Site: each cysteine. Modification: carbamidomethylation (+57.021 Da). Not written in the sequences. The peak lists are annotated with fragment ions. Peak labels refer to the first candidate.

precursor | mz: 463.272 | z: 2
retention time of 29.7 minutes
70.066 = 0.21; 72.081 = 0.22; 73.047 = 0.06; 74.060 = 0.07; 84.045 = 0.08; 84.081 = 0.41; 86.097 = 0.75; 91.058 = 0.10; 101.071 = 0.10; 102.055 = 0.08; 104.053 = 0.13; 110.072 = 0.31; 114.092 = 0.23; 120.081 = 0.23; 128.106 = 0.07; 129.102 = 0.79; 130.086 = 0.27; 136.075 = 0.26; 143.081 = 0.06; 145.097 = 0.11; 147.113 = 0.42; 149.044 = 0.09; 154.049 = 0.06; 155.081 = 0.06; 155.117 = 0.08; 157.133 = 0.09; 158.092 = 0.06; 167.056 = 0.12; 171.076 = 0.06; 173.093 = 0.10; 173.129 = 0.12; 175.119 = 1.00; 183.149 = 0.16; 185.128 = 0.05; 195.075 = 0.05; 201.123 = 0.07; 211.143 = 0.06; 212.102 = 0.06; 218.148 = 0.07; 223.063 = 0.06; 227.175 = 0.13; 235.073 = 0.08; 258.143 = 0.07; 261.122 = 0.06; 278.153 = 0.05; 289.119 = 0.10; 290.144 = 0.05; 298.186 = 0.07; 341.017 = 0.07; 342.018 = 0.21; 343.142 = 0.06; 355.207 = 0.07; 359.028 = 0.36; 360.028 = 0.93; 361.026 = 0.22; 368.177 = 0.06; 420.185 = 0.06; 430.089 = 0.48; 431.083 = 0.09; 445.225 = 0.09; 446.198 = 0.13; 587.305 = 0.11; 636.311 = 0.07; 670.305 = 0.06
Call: unknown
Neutral mass: 924.529 Da

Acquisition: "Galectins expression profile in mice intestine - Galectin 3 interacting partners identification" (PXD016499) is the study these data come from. Sample organism: Mus musculus. Experimental condition: strain: C57BL/6; material: jejunum enterocytes. Cleaved with trypsin. The peptide ions were fragmented by HCD.